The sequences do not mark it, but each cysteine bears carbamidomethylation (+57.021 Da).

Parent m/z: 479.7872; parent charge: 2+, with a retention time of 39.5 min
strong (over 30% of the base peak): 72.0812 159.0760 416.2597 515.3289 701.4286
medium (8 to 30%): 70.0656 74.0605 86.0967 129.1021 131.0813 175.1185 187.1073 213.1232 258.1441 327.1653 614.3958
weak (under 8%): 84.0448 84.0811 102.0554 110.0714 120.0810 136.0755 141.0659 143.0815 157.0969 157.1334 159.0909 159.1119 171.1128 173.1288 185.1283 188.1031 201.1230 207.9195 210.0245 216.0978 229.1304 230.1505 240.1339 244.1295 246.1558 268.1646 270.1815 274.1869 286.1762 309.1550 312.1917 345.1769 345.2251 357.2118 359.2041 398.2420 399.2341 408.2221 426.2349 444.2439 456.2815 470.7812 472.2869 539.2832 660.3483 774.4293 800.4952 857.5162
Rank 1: TGVSVVAVAR
Certainty: very high
Also possible: n/a
Calculated monoisotopic mass: 957.5607 Da; Precursor mass error: -0.9 ppm; Intensity explained: 82%; Bond coverage: 9 of 9; Source protein: TrkA domain-containing protein (RAM_30780, A0A9R0P1Q1)
Peaks accounted for:
ion	m/z
Imm-V	72.0812
a1	74.0605
internal-GV-CO	129.1021
a2	131.0813
b2-H2O	141.0659
internal-GV	157.0969
b2	159.0760
internal-VS-CO	159.1119
internal-VA	171.1128
y1	175.1185
internal-VS	187.1073
y2-NH3	229.1304
a3	230.1505
b3-H2O	240.1339
internal-GVS	244.1295
y2	246.1558
b3	258.1441
internal-VSV-H2O	268.1646
internal-VVA	270.1815
internal-VSV	286.1762
b4-H2O	327.1653
b4	345.1769
y3	345.2251
internal-SVVA	357.2118
y4-NH3	399.2341
y4	416.2597
b5-H2O	426.2349
b5	444.2439
precursor-H2O++	470.7812
y5	515.3289
y6	614.3958
y7	701.4286
y8	800.4952
y9	857.5162

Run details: The sample is from Amycolatopsis mediterranei S699. Cells lysed in SDS/DTT buffer with heat-freeze cycles and bead beating, acetone/TCA precipitation, trypsin digestion (in-solution or in-gel), nanoLC C18 reversed-phase with data-dependent MS/MS on an Orbitrap. Conditions of this sample: material: cells. The digesting enzyme was trypsin. Instrument: Q Exactive.